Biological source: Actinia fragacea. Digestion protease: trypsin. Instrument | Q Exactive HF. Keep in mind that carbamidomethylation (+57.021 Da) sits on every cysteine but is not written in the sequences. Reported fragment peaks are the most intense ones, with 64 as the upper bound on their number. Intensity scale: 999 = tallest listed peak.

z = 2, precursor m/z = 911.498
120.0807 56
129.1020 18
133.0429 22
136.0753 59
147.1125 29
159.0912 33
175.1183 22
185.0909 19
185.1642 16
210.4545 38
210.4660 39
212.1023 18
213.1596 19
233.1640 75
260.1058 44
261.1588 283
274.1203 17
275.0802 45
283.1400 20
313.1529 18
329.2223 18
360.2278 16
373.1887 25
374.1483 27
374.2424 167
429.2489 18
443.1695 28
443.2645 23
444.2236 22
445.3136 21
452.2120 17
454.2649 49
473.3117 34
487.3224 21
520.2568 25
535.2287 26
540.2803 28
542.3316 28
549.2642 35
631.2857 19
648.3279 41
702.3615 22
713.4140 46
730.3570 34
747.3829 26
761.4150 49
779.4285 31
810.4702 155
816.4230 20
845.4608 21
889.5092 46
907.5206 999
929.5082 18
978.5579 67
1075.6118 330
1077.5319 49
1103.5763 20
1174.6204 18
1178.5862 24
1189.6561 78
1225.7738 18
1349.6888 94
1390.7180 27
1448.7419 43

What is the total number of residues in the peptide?
The peptide is 16 residues long.

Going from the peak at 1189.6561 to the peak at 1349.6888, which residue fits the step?
A difference of 160.0327 is observed; it matches cysteine (C) with carbamidomethylation, residue mass 160.0306.

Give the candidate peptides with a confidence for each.
LFIVCNPAPPPEQVLK, probability 0.99

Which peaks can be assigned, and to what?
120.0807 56 imm. F
129.1020 18 y1-H2O+
133.0429 22 imm. C(cam)
136.0753 59 n/a
147.1125 29 y1+
159.0912 33 n/a
175.1183 22 n/a
185.0909 19 n/a
185.1642 16 IV-CO internal
210.4545 38 n/a
210.4660 39 n/a
212.1023 18 NP internal
213.1596 19 IV internal
233.1640 75 a2+
260.1058 44 VC internal
261.1588 283 b2+
274.1203 17 n/a
275.0802 45 CN internal
283.1400 20 NPA internal
313.1529 18 n/a
329.2223 18 n/a
360.2278 16 FIV internal
373.1887 25 IVC internal
374.1483 27 VCN internal
374.2424 167 b3+
429.2489 18 n/a
443.1695 28 CNPA internal
443.2645 23 n/a
444.2236 22 n/a
445.3136 21 a4+
452.2120 17 PPEQ internal
454.2649 49 y8++
473.3117 34 b4+
487.3224 21 y4+
520.2568 25 FIVC internal
535.2287 26 n/a
540.2803 28 n/a
542.3316 28 n/a
549.2642 35 PPPEQ internal
631.2857 19 n/a
648.3279 41 n/a
702.3615 22 n/a
713.4140 46 y6+
730.3570 34 b6-NH3+
747.3829 26 b6+
761.4150 49 n/a
779.4285 31 n/a
810.4702 155 y7+
816.4230 20 n/a
845.4608 21 n/a
889.5092 46 y8-H2O+
907.5206 999 y8+
929.5082 18 n/a
978.5579 67 y9+
1075.6118 330 y10+
1077.5319 49 n/a
1103.5763 20 n/a
1174.6204 18 n/a
1178.5862 24 n/a
1189.6561 78 y11+
1225.7738 18 n/a
1349.6888 94 y12+
1390.7180 27 n/a
1448.7419 43 y13+

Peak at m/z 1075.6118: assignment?
Assignment for m/z 1075.6118: y10+, i.e. the last 10 residues (PAPPPEQVLK), charge 1+.

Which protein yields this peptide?
RNA-binding protein 45-like (LOC116296871, A0A6P8HZZ1, Actinia tenebrosa), residues 405 to 420.

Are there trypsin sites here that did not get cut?
It has none.

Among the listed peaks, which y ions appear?
y1, y4, y6, y7, y8, y9, y10, y11, y12 and y13.